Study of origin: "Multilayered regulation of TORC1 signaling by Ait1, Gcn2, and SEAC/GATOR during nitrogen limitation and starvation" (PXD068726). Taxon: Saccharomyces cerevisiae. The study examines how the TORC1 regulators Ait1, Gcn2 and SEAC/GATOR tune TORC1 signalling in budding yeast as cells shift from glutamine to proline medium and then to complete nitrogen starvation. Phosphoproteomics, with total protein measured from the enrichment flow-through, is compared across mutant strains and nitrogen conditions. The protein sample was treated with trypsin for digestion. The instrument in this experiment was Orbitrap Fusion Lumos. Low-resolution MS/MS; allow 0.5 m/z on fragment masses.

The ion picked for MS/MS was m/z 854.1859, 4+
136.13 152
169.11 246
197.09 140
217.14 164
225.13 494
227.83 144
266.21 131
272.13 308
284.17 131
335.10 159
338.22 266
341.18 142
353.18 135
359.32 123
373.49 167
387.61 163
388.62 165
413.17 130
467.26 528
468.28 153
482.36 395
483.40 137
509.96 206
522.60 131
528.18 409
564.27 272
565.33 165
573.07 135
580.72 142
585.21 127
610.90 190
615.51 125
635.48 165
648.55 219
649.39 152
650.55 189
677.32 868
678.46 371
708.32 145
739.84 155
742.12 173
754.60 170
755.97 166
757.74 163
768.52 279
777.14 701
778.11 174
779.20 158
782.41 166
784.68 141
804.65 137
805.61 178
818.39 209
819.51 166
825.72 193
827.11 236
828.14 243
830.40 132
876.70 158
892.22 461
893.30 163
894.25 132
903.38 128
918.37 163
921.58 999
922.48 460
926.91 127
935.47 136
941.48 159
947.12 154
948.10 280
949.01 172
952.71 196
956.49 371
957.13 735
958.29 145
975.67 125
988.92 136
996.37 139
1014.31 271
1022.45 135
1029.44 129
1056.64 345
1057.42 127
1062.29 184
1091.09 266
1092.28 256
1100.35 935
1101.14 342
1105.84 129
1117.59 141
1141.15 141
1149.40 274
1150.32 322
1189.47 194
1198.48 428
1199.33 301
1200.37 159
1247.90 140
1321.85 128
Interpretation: SHLEPIPFPVSSIEETPTANDIRHPS(ph)PLPR (0.99)
PTMs: phosphorylation on S26
Formula: C149H234N41O49P
Monoisotopic mass: 3412.6817 Da
Precursor error: +9.6 ppm
Bond coverage: 13 of 29
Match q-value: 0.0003
Source protein: Serine/threonine-protein kinase RIM15 (RIM15, P43565)
Position in protein: 515-544
Taxon: Saccharomyces cerevisiae
Precursor neutral mass: 3412.714 Da
Order not fixed by the main ion series: S1-H2, P7-F8, I13-E15, T16-S26, P27-L28, P29-R30
Peaks accounted for:
- 921.58: b8
- 1100.35: y20-H3PO4++
- 677.32: b6
- 777.14: y14-H3PO4++
- 467.26: b4
- 225.13: b2
- 892.22: y16-H3PO4++
- 922.48: b8 isotope
- 1198.48: y21++
- 482.36: y4
- 956.49: y17-H3PO4++
- 678.46: b6 isotope
- 1056.64: y19-H3PO4++
- 272.13: y2
- 564.27: b5
- 338.22: b3
- 509.96: b9++
- 1062.29: y18++
- 876.70: y15++
- 468.28: b4 isotope
- 1117.59: b10
- 197.09: a2
- 483.40: y4 isotope
- 1105.84: y19++